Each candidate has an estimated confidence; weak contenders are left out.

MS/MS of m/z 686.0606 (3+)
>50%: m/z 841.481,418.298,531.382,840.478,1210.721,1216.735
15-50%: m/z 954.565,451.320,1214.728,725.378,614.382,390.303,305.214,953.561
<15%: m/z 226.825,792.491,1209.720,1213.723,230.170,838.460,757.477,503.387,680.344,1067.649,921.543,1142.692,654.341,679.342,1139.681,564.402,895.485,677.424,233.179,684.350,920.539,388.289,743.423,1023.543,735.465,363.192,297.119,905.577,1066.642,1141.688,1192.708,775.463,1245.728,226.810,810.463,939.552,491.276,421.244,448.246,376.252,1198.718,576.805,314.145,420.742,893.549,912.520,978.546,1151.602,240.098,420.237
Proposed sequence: (+304.21)-AS(+27.99)YAIGQQIGGNLK(+304.21), probability 0.40
Marked peaks: 305.214 (intact tag), 376.252 (b1), 451.320 (y1), 491.276 (b2), 564.402 (y2), 654.341 (b3), 725.378 (b4), 735.465 (y4), 775.463 (y5-NH3), 792.491 (y5), 810.463 (a5), 838.460 (b5), 895.485 (b6), 905.577 (y6), 1023.543 (b7), 1151.602 (b8)

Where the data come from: Proteins were digested with trypsin. Measured on Orbitrap Fusion Lumos.